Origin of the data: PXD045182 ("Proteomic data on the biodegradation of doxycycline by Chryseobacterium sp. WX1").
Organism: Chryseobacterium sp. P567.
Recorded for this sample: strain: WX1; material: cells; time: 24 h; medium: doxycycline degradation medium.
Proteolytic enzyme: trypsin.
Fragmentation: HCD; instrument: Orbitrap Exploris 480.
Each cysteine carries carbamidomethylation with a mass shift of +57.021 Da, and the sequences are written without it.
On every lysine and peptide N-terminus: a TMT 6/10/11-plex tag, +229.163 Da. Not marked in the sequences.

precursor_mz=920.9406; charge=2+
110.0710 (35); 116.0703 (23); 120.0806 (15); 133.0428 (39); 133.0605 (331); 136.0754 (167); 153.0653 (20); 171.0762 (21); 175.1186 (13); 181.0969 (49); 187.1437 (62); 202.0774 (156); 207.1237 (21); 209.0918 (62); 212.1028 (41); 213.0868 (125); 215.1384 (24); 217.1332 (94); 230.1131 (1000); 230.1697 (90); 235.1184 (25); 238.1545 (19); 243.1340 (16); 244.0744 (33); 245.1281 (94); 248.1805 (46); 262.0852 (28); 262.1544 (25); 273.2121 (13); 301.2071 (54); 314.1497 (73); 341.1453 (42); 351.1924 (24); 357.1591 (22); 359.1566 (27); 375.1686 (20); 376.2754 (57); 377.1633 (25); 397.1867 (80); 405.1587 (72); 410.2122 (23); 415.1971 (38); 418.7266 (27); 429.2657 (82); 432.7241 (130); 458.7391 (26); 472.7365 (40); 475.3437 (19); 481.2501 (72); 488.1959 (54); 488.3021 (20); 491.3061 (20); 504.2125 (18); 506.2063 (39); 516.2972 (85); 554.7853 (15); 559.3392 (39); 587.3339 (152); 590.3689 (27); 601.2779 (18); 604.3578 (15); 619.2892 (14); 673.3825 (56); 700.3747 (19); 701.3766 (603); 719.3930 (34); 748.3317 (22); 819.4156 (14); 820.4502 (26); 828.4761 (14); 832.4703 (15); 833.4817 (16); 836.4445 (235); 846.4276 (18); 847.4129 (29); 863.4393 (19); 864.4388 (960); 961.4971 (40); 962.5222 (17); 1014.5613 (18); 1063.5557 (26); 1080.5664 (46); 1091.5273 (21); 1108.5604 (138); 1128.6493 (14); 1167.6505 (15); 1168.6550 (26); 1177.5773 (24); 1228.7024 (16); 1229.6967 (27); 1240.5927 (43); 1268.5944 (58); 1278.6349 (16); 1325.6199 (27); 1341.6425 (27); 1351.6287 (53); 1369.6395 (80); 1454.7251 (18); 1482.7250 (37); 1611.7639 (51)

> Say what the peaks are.
133.06 [y1], 230.11 [y2], 359.16 [y3], 301.21 [b1], 429.27 [b2], 516.30 [b3], 587.33 [b4], 701.38 [b5], 864.44 [b6], 961.50 [b7], 1108.56 [b8], 1268.59 [b9], 1369.64 [b10], 1482.73 [b11], 1611.76 [b12], 212.10 [y2-18], 213.09 [y2-17], 341.15 [y3-18], 846.43 [b6-18], 847.41 [b6-17], 1091.53 [b8-17], 1351.63 [b10-18], 273.21 [a1], 488.30 [a3], 559.34 [a4], 673.38 [a5], 836.44 [a6], 1080.57 [a8], 1240.59 [a9], 1341.64 [a10], 1454.73 [a11], 187.14 [internal TI-28], 215.14 [internal TI], 217.13 [internal PF-28], 243.13 [internal IE], 244.07 [internal CT-18], 245.13 [internal PF], 262.09 [internal CT], 375.17 [internal NYP], 405.16 [internal PFC], 504.21 [internal CTIE], 506.21 [internal PFCT], 619.29 [internal PFCTI], 748.33 [internal PFCTIE], 120.08 [imm(F)], 133.04 [imm(C(cam))], 136.08 [imm(Y)], 230.17 [intact tag]

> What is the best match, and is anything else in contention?
AQSANYPFCTIEPN
Assignment confidence: high